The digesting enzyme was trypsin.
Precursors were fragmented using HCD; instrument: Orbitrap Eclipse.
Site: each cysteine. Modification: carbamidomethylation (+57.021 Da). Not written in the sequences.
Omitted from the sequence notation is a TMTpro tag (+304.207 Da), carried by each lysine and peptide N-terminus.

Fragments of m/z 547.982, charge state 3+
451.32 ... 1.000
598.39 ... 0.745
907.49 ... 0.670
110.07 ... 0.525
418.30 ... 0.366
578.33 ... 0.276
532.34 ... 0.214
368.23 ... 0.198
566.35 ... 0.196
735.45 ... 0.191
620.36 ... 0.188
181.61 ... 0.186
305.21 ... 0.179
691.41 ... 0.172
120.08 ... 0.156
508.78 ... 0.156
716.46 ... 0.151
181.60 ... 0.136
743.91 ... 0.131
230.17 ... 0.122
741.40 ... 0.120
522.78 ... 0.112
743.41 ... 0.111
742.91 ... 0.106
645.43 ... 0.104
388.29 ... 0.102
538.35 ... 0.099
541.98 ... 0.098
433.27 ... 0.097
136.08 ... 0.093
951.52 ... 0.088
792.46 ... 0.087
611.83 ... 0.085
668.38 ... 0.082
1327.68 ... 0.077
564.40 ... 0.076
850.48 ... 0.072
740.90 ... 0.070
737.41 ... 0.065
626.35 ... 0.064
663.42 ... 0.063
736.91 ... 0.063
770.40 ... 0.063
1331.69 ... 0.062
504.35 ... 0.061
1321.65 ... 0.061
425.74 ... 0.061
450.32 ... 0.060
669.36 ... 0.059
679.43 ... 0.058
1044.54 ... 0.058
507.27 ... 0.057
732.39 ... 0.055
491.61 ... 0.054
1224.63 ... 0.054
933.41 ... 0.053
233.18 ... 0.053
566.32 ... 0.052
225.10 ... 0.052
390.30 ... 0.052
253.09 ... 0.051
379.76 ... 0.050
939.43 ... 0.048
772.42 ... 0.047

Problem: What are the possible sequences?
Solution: ICLTDHFK
Conf.: 99%

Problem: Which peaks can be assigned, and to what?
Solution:
451.32,y1
598.39,y2
735.45,y3
368.23,y3(2+)
850.48,y4
425.74,y4(2+)
951.52,y5
1224.63,y7
418.30,b1
578.33,b2
691.41,b3
792.46,b4
907.49,b5
1044.54,b6
522.78,b6(2+)
390.30,a1
663.42,a3
541.98,prec-H2O(3+)
225.10,internal DH-CO
253.09,internal DH
110.07,Imm-H
120.08,Imm-F
305.21,whole tag

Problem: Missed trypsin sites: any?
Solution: None were missed.

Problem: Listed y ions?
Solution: y1, y2, y3, y4, y5 and y7.

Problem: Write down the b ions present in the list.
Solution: b1, b2, b3, b4, b5 and b6.

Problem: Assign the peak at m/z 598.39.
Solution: m/z 598.39 = y2; the last 2 residues (FK), charge 1+.